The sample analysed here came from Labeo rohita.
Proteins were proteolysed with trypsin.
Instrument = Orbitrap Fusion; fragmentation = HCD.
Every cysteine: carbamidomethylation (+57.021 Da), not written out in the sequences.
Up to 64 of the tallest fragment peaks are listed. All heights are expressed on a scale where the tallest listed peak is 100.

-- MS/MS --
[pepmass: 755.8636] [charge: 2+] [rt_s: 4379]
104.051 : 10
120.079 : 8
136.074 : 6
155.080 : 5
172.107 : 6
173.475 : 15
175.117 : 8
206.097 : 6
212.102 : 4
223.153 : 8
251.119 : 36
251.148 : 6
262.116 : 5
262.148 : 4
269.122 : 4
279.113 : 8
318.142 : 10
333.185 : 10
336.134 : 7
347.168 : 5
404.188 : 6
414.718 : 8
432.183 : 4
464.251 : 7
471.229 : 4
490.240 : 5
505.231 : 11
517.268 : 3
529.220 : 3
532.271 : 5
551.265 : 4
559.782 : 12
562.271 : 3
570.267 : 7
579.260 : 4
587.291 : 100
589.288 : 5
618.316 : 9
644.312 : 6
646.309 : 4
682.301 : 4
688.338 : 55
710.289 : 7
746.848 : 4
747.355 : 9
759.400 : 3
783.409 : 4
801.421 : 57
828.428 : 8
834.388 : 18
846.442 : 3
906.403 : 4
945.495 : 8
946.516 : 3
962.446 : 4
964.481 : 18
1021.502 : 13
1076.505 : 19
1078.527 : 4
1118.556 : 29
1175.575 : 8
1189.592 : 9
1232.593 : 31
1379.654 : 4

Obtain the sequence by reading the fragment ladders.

For precursor m/z 755.8636 and charge 2+: neutral mass 1509.713 Da.

The y series is read from the C-terminus and starts from water plus a proton (19.018):
y1 175.117: +156.099 = R
y2 262.148: +87.031 = S
y4 490.240: +228.092 = possibly D + L/I, or E + V, or M + P, or N + N
y5 587.291: +97.051 = P
y6 688.338: +101.047 = T
y7 801.421: +113.083 = L/I
y8 964.481: +163.060 = Y
y9 1021.502: +57.021 = G
y10 1118.556: +97.054 = P
y11 1175.575: +57.019 = G
y12 1232.593: +57.018 = G
y13 1379.654: +147.061 = F
Whole peptide (MH+) minus the last y ion: 131.07 = M

b ladder, starting at 1.007 for a proton, read from the N-terminus:
b2 279.113: +278.106 = possibly D + Y, or F + M
b3 336.134: +57.021 = G
b ion 710.289: +374.155 = a gap, not read here

Reading, N- to C-terminus: MFGGPGYLTP{228.092}SR (unresolved stretches are given as masses). L stands for leucine or isoleucine, which have the same mass.

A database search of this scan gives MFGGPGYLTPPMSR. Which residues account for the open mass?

PM accounts for the 228.092 gap (calc. 228.093).
The whole peptide comes to 1509.711 Da, against 1509.713 measured.

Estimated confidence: near certain
Matched peaks:
175.117	y1
262.148	y2
490.240	y4
587.291	y5
688.338	y6
801.421	y7
964.481	y8
1021.502	y9
1118.556	y10
559.782	y10^2
1175.575	y11
1232.593	y12
1379.654	y13
279.113	b2
336.134	b3
710.289	b7
570.267	y5-17
783.409	y7-18
551.265	y10-17^2
529.220	b6-18
906.403	b9-18
251.119	a2
746.848	parent-18^2
155.080	internal GP
212.102	internal GGP
262.116	internal FGG
269.122	internal GGPG
318.142	internal PGY
532.271	internal PGYLT
104.051	M immonium
120.079	F immonium
136.074	Y immonium